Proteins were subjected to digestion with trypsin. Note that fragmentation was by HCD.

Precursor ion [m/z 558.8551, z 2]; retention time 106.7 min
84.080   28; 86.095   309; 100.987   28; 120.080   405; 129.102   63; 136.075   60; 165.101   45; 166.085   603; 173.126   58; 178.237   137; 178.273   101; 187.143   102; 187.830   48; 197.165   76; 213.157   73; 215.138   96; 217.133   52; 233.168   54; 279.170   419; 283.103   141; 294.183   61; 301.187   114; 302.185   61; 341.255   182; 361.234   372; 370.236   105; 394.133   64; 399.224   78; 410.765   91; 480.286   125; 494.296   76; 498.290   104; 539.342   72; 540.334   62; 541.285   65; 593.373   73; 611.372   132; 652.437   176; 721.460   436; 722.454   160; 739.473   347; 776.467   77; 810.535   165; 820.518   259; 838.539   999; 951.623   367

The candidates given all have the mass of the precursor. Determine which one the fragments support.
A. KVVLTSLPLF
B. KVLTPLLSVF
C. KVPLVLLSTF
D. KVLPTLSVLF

The answer is KVLPTLSVLF, option D. Totals of matched b and y ions: 4 for A, 5 for B, 2 for C and 9 for D.

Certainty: almost certain
Peak annotations: {"y1": 166.09, "y2": 279.17, "y7": 776.47, "b3": 341.26, "b6": 652.44, "b7": 739.47, "b7^2+": 370.24, "b8": 838.54, "b9": 951.62, "b7-H2O": 721.46, "b7-NH3": 722.45, "b7-H2O^2+": 361.23, "b8-H2O": 820.52, "b8-H2O^2+": 410.77, "int TL-CO": 187.14, "int TL": 215.14, "int PTLS": 399.22, "int PTLSV": 498.29, "int PTLSVL": 611.37, "immonium K-NH3": 84.08, "immonium L/I": 86.10, "immonium F": 120.08}